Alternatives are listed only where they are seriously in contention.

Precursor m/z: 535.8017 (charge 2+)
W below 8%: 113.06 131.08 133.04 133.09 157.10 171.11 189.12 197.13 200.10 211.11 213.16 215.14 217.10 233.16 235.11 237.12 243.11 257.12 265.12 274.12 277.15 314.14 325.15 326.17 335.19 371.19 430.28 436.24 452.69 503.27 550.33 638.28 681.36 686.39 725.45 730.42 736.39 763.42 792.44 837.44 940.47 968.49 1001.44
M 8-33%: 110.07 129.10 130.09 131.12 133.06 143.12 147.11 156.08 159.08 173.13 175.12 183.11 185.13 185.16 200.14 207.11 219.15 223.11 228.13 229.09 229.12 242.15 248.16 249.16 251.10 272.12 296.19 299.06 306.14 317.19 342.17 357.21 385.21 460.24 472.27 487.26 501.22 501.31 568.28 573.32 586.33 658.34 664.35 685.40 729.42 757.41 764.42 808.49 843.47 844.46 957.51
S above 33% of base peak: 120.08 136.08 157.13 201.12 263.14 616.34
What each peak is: 175.12 y1 +R, 317.19 y3 +AA, 430.28 y4 +L, 501.31 y5 +A, 616.34 y6 +D, 729.42 y7 +L, 843.47 y8 +N, 957.51 y9 +N, 228.13 b2 +IN, 342.17 b3 +N, 940.47 y9-NH3, 211.11 b2-NH3, 325.15 b3-NH3, 200.14 a2
Assignment: INNLDALAAR (prob. 99%)
Modified residues: none | Formula: C45H79N15O15 | Bonds covered: 8 of 9 | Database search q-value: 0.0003 | Order not fixed by the main ion series: none
Probable second peptide in the scan: TGFVDITTSK, 2+, precursor 534.78. Ions: 147.11 y1, 159.08 b2, 306.14 b3, 335.19 y3, 436.24 y4, 664.35 y6, 763.42 y7

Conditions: The sample was taken from Arabidopsis thaliana. Conditions of this sample: material: anthers; time: flower stage 12-15; genotype: QQS overexpression (35S:QQS-Flag); extract: anti-FLAG immunoprecipitation. Digestion of the proteins employed trypsin. Data were collected with HCD fragmentation on LTQ.